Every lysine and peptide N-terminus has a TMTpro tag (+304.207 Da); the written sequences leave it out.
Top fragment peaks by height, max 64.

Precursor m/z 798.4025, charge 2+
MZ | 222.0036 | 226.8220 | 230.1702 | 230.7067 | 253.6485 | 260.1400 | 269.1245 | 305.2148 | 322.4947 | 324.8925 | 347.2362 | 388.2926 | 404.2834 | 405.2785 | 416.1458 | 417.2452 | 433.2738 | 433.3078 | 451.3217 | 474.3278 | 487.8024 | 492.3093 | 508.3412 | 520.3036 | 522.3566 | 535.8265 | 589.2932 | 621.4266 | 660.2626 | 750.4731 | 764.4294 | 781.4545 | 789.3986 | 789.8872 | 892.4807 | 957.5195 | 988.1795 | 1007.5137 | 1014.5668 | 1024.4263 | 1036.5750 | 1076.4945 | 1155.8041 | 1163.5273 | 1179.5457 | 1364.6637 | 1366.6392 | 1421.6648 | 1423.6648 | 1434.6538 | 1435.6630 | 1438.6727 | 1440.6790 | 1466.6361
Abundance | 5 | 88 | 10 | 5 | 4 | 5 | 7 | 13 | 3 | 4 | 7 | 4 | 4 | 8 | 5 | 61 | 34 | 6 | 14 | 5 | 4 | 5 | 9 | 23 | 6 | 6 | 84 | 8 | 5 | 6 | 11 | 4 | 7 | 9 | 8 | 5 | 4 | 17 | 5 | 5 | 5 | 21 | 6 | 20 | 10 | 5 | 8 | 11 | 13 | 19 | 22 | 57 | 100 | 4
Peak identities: {"y3+ +LER": 417.2452, "y5+ +GD": 589.2932, "y9+": 1076.4945, "y10+ +S": 1163.5273, "b1+ +Q": 433.2738, "b2+ +S": 520.3036, "b4+ +PF": 764.4294, "b5+ +Q": 892.4807, "b6+ +D": 1007.5137, "b8+ +GD": 1179.5457, "b10+ +LE": 1421.6648, "a1+": 405.2785, "a2+": 492.3093, "precursor-H2O++": 789.3986, "precursor-NH3++": 789.8872, "PFQDGD internal": 660.2626, "intact tag": 305.2148}
Suggested sequence: QSPFQDGDLER
ID confidence: firm
Modifications: only the fixed ones
Formula: C62[13C]7H107N17[15N]2O24
Theoretical neutral mass: 1594.7912 Da
Mass error: -0.5 ppm
Bonds covered: 7 of 10
Protein: Uncharacterized protein (Bd2429, Q6MKG4)
Protein positions: 380-390
Measured neutral mass: 1594.790 Da
Residues whose order the peaks leave open: P3-F4, G7-D8, L9-E10

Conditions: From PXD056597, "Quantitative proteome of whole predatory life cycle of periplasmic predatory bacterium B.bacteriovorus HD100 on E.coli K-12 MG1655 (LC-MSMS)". The sample comes from Bdellovibrio bacteriovorus HD100. Sample details: strain: HD100 and K-12 MG1655; material: cell pellet; genotype: wild type; medium: Ca/HEPES buffer. Proteolytic enzyme: trypsin. MS used: Orbitrap Fusion Lumos.